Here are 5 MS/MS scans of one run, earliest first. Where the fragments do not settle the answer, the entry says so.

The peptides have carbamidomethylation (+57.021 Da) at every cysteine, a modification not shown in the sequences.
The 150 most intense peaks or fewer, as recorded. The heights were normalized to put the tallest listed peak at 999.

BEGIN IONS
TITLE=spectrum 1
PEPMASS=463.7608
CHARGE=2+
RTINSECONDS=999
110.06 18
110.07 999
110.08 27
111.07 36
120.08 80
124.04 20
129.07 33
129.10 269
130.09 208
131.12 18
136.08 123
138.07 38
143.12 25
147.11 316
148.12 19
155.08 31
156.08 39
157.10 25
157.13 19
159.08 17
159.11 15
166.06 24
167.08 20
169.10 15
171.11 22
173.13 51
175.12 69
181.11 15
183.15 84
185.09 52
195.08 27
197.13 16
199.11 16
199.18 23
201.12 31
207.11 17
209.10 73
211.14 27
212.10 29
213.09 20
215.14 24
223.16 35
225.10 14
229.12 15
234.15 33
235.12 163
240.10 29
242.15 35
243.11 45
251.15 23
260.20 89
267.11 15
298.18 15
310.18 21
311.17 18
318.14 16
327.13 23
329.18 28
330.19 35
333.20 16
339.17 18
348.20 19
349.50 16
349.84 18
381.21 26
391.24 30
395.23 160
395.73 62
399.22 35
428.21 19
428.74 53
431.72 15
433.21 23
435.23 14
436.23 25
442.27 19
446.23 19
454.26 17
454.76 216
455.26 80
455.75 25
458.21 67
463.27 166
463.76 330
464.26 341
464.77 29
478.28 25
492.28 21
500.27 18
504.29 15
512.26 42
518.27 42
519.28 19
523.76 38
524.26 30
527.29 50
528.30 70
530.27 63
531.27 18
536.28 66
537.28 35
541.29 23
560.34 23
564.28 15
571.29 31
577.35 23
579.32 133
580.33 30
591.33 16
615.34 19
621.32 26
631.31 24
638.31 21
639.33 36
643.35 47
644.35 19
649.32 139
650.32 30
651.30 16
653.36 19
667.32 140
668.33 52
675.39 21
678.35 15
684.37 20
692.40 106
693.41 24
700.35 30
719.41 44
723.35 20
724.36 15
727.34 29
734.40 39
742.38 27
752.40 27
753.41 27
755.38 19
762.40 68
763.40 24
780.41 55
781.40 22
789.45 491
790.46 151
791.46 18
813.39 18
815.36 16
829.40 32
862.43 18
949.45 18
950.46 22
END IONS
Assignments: y1 +K (147.11) | y2 +L (260.20) | y5 +DGF (579.32) | y7 +LP (789.45) | y7(2+) (395.23) | b2 +HL (251.15) | b3 +P (348.20) | b6 +DGF (667.32) | b7 +L (780.41) | y1-H2O (129.10) | y1-NH3 (130.09) | b3-H2O (330.19) | b6-H2O (649.32) | b7-H2O (762.40) | a2 (223.16) | a6 (639.33) | prec-H2O(2+) (454.76) | prec(2+) (463.76) | int LP-CO (183.15) | int PD-CO (185.09) | int LP (211.14) | int PD (213.09) | int DGFL (433.21) | int PDGFL (530.27) | immonium H (110.07) | immonium F (120.08) | immonium H+i (111.07) | y1+i (148.12) | y7(2+)+i (395.73) | prec-H2O(2+)+i (455.26) | int PDGFL+i (531.27) | b6-H2O+i (650.32) | b6+i (668.33) | b7-H2O+i (763.40) | y7+i (790.46) | y7+2i (791.46)
Likeliest peptide: HLPDGFLK [0.30] / something unlisted [0.70]

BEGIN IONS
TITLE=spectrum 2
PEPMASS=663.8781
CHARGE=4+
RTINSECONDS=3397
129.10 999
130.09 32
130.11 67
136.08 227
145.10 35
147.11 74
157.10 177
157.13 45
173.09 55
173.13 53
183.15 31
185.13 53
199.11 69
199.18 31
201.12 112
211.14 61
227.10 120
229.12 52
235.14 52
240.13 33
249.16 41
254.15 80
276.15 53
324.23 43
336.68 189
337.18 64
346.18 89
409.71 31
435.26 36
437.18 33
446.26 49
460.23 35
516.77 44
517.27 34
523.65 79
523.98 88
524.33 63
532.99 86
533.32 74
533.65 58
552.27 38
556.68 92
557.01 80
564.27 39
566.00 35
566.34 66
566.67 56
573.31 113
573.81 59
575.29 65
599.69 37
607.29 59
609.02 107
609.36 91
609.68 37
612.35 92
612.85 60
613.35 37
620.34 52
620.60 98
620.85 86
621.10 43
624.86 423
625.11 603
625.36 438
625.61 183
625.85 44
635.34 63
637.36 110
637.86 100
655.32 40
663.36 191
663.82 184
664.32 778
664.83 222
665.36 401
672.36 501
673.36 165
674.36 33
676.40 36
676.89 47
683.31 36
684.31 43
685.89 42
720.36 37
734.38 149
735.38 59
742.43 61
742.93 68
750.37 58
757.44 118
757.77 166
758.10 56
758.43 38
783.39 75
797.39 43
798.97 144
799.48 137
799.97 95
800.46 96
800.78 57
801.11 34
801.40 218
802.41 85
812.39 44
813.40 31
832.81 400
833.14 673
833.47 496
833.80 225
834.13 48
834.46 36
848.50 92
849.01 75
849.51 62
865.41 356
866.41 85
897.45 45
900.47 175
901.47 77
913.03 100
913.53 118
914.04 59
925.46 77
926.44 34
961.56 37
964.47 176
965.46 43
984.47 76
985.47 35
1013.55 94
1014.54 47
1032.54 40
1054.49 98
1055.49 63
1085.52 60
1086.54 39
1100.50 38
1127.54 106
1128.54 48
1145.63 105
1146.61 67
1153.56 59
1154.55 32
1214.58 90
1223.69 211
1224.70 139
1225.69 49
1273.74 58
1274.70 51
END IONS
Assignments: none
Likeliest peptide: unassigned

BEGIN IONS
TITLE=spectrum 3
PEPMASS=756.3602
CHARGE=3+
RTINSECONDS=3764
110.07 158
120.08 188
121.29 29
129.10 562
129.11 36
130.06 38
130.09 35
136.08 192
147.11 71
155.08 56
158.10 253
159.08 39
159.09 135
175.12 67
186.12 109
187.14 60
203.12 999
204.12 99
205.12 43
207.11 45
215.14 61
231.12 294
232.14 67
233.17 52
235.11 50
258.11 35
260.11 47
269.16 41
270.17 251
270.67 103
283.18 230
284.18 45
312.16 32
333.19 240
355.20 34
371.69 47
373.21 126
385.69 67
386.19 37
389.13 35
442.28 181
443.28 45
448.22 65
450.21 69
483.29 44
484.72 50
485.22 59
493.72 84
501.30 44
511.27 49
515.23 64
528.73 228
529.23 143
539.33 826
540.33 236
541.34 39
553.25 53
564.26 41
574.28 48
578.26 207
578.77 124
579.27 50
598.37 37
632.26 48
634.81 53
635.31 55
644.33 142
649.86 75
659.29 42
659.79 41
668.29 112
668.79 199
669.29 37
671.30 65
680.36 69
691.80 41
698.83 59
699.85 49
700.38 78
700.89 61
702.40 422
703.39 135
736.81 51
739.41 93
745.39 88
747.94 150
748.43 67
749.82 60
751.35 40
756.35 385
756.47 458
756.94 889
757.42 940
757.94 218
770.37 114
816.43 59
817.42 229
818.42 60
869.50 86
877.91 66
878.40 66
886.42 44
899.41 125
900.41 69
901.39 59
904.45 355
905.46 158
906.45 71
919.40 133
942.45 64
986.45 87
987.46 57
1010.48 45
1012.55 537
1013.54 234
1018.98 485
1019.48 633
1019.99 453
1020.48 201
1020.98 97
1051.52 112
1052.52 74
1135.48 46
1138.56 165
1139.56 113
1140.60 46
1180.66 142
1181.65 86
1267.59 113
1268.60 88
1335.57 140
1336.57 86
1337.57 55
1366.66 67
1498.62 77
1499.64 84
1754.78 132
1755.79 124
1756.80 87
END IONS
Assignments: none
Likeliest peptide: no peptide assigned

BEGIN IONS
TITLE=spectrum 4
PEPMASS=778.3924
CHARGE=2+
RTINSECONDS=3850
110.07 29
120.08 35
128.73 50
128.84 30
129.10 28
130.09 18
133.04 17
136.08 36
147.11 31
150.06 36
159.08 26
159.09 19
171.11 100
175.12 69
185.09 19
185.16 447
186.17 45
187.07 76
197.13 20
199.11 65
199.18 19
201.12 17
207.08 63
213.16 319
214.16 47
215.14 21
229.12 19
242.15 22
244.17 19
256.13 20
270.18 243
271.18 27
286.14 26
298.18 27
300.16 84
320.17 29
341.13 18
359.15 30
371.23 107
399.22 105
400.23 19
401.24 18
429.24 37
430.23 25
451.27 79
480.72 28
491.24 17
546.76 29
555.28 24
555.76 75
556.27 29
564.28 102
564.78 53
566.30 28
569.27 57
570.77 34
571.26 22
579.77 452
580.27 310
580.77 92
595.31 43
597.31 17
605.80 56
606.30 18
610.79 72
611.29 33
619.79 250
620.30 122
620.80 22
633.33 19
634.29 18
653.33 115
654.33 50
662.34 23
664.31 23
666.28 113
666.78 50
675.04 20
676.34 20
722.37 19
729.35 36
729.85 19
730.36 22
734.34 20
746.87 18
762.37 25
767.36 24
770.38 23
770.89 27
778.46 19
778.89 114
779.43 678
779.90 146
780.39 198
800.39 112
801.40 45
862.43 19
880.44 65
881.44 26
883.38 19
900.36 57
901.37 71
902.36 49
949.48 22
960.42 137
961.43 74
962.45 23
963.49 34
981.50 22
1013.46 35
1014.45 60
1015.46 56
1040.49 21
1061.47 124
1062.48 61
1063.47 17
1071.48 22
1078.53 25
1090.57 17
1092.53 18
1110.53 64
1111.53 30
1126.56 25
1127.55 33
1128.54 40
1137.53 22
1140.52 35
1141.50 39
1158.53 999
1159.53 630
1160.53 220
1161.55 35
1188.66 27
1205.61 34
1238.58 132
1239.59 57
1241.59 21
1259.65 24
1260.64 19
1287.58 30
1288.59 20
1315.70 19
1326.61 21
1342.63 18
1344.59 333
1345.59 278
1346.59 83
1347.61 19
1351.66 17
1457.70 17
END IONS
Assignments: none
Likeliest peptide: unidentified

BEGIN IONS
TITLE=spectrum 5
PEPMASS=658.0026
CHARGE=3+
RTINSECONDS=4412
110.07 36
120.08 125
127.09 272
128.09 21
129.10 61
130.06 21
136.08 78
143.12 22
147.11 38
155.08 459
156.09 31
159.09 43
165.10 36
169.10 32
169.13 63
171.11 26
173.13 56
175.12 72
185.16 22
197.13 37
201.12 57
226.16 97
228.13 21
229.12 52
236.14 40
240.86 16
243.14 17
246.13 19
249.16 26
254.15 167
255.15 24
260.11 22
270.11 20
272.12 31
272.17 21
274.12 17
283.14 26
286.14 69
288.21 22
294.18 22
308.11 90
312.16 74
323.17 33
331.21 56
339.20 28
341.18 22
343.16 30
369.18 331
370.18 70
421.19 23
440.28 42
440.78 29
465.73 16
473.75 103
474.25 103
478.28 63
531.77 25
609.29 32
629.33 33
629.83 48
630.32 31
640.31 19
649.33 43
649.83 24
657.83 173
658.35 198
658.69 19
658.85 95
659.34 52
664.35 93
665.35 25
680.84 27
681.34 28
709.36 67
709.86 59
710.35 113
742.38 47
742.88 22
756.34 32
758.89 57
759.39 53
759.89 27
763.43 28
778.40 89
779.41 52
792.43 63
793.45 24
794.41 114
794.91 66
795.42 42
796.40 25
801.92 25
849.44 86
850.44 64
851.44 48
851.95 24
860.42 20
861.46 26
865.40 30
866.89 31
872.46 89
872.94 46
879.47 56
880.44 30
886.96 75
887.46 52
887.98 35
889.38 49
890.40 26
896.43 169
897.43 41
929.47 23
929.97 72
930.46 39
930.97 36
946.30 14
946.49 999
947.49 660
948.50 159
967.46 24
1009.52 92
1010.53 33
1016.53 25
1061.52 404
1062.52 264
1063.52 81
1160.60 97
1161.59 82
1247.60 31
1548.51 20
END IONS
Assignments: none
Likeliest peptide: not identified
Seems to contain ions of: GPVDPANWFGVR (2+, m/z 657.84): b2 (155.08) | y1 (175.12) | b3 (254.15) | y3 (331.21) | b4 (369.18) | y4 (478.28) | y5 (664.35) | y6 (778.40) | y7 (849.44) | y8 (946.49) | y9 (1061.52)

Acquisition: Sample species: Mus musculus. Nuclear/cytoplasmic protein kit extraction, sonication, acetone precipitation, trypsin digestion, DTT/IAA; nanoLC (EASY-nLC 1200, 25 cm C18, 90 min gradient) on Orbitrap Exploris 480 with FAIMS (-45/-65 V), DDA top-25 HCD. Experimental condition: material: primary myoblasts; genotype: floxed control (Tnf flox); time: 2 days differentiation; extract: cytoplasmic protein fraction. The peptides come from proteins digested with trypsin. How were the spectra acquired? On Orbitrap Exploris 480, using HCD.